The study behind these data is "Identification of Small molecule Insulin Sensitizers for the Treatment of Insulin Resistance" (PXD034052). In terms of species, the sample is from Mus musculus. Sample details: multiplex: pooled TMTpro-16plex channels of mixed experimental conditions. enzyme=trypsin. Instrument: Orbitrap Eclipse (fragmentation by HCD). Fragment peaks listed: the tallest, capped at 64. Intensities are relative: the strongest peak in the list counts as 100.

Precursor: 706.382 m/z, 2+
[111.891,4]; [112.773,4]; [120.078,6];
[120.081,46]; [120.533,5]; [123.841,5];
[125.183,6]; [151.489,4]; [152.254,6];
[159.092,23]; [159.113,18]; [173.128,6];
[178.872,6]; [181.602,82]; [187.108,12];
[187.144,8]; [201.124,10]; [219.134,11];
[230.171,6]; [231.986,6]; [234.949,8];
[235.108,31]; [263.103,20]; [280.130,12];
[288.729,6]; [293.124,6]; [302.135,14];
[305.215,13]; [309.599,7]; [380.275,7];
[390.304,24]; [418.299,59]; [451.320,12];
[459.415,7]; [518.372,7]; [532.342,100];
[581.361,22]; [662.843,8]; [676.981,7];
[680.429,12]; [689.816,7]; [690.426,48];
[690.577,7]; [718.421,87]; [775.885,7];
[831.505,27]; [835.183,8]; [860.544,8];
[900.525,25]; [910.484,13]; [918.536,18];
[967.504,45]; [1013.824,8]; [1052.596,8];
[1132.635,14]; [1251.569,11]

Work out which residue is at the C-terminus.
The residue is asparagine (N).

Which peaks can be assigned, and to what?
{"120.081": "imm F", "159.092": "imm W", "159.113": "int(SV-CO)", "173.128": "int(LS-CO)", "187.108": "int(SV)", "201.124": "int(LS)", "263.103": "y(2)-NH3", "280.130": "y(2)", "302.135": "int(SVD)", "305.215": "intact tag", "390.304": "a(1)", "418.299": "b(1)", "532.342": "b(2)", "690.426": "a(3)", "718.421": "b(3)", "831.505": "b(4)", "900.525": "b(5)-H2O", "918.536": "b(5)", "1132.635": "b(7)"}

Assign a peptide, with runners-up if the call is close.
* (+304.21)-LNWLSVDFN: almost certain